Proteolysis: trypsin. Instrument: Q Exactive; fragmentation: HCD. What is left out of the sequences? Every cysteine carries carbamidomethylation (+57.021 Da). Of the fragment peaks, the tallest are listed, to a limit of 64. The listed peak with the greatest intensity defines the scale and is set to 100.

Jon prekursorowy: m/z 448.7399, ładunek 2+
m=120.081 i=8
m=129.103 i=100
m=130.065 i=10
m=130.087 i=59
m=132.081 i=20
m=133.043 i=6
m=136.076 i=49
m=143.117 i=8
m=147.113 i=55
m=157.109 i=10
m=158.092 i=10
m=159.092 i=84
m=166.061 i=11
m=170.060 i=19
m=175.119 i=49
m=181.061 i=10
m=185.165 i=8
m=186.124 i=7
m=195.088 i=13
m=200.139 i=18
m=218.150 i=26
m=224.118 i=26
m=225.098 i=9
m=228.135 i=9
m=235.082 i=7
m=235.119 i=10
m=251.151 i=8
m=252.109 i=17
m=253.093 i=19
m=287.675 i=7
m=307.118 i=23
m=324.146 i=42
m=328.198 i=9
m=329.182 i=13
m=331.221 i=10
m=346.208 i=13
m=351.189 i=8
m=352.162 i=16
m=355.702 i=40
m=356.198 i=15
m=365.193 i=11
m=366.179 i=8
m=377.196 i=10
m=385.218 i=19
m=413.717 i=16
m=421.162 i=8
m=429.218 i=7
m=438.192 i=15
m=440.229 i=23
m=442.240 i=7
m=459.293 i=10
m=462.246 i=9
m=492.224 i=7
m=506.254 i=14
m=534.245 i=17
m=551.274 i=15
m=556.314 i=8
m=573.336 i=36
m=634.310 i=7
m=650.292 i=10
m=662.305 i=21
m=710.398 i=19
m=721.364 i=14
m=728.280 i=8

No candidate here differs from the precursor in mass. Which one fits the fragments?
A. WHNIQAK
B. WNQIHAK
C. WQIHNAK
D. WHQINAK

Pick A, WHNIQAK. Matched ions (b and y): 10 for A, 4 for B, 4 for C and 6 for D.

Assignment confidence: firm, 99%
Annotated peaks: y1 147.113; y2 218.150; y3 346.208; y4 459.293; y5 573.336; y6 710.398; y6 2+ 355.702; b2 324.146; b3 438.192; b4 551.274; y1-H2O 129.103; y1-NH3 130.087; y2-H2O 200.139; y3-H2O 328.198; y3-NH3 329.182; y5-NH3 556.314; b3-NH3 421.162; b4-NH3 534.245; b5-NH3 662.305; parent-NH3 2+ 440.229; int(NI) 228.135; int(HN) 252.109; int(HNI) 365.193; immonium W 159.092